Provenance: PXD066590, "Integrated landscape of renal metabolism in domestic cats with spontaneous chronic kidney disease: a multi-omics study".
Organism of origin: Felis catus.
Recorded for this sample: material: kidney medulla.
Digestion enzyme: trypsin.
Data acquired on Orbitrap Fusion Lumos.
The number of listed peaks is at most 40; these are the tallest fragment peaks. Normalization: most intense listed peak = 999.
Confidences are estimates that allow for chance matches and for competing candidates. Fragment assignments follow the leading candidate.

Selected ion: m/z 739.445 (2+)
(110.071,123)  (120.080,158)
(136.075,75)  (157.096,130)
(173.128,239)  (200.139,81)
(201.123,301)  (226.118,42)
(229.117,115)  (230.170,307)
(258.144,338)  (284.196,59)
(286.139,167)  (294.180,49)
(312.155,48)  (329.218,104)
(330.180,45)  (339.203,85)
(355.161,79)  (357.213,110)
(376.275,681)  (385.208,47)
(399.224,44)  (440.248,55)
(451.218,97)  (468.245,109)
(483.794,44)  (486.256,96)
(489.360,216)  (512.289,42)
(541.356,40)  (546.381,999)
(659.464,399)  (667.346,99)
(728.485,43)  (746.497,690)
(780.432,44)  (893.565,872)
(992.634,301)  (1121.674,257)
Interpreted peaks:
| m/z | ion |
|---|---|
| 376.28 | y1 +K(tmt) |
| 489.36 | y2 +I |
| 546.38 | y3 +G |
| 659.46 | y4 +L |
| 746.50 | y5 +S |
| 893.57 | y6 +F |
| 992.63 | y7 +V |
| 1121.67 | y8 +E |
| 201.12 | b2 +SI |
| 258.14 | b3 +G |
| 357.21 | b4 +V |
| 486.26 | b5 +E |
| 728.49 | y5-H2O |
| 339.20 | b4-H2O |
| 468.25 | b5-H2O |
| 173.13 | a2 |
| 329.22 | a4 |
| 157.10 | int GV |
| 229.12 | int VE |
| 284.20 | int LGI |
| 286.14 | int GVE |
| 385.21 | int GVEV |
| 399.22 | int IGVE |
| 120.08 | imm(F) |
| 230.17 | intact tag |
Shortlist: {"SIGVEVFSLGIK(tmt)": 0.99}
Modified residues: a TMT 6/10/11-plex tag on K12
Backbone bonds with an ion: 10 of 11
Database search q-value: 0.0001
Protein's organism: Felis catus
Precursor neutral mass: 1476.875 Da
Residues whose order the peaks leave open: S1-I2